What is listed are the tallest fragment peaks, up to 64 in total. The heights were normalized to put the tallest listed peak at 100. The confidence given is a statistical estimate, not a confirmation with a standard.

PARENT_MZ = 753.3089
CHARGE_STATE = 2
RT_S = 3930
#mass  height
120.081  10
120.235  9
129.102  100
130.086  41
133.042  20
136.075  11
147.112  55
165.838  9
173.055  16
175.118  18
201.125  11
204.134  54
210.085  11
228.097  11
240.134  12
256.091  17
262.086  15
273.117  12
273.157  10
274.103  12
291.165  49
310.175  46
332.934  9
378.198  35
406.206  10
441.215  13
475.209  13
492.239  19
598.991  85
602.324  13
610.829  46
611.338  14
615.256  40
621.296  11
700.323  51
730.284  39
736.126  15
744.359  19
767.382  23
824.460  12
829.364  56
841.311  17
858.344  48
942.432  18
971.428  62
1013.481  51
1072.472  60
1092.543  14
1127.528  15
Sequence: DGTC[Carbamidomethyl]TLQDC[Propionamide]MYK, 90%
Modified residues: carbamidomethylation on C4 and propionamide on C9
Chemical formula: C60H96N16O23S3
Error: +2.4 ppm
Intensity explained: 44%
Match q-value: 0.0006
From protein: RNA polymerase II elongation factor ELL (Ell, O08856)
Precursor neutral mass: 1504.603 Da
Assigned peaks: 129.102 y1-H2O | 130.086 y1-NH3 | 133.042 imm(C(cam)) | 136.075 imm(Y) | 147.112 y1 | 173.055 b2 | 256.091 b3-H2O | 274.103 b3 | 310.175 y2 | 441.215 y3 | 615.256 y4 | 730.284 y5 | 841.311 y6-NH3 | 858.344 y6 | 971.428 y7 | 1072.472 y8

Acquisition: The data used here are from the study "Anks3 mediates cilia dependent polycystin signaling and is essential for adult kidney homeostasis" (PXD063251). Sample organism: Mus musculus. Recorded for this sample: strain: Pkd1 flox/flox; Pax8rtTA; TetOCre; material: primary kidney cell culture; extract: anti-Anks3 immunoprecipitate, 75 kDa gel band. Proteins were proteolysed with trypsin. Note that the instrument was Q Exactive Plus.